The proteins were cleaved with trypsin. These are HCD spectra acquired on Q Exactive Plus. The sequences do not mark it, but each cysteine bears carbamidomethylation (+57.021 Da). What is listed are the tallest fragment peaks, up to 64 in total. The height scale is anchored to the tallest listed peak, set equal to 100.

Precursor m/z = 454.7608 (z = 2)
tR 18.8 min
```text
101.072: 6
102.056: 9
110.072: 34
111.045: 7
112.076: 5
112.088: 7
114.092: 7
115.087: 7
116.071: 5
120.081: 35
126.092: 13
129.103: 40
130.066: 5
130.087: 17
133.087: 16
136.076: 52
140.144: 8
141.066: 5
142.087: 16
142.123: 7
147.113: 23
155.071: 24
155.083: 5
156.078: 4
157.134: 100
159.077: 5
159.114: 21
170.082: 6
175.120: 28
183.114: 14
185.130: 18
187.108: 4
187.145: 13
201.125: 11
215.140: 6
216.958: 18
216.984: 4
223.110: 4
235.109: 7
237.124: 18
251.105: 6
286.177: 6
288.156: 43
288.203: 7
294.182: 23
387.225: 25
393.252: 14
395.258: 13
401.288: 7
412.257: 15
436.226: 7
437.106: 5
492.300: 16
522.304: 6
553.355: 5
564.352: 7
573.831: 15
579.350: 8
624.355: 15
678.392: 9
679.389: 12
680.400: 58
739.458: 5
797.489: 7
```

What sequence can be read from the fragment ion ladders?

The 2+ precursor ion, m/z 454.7608, has neutral mass 907.507 Da.

The y ladder begins at 19.018 (water plus a proton) and is read from the C-terminus:
y1 147.113: +128.095 = K
y2 294.182: +147.069 = F
y3 393.252: +99.070 = V
Gap from the last y ion to MH+: 515.26 = residues not identified by this step

For the b series, read from the N-terminus and start from a proton (1.007):
b2 185.130: +184.123 = perhaps A + L/I (order unknown)
b3 286.177: +101.047 = T
b4 387.225: +101.048 = T

From b 387.225, y 393.252 and the neutral mass: 129.04 = E

Result: <gap 184.123>TTEVFK, incomplete where a mass is shown.

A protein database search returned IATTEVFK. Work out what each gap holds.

184.123: IA, 184.121 by calculation
Calculated mass 907.501 Da; observed 907.507 Da.

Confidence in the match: 99%
Explained peaks: 147.113 (y1), 294.182 (y2), 393.252 (y3), 185.130 (b2), 286.177 (b3), 387.225 (b4), 129.103 (y1-H2O), 130.087 (y1-NH3), 157.134 (a2), 102.056 (imm. E), 120.081 (imm. F)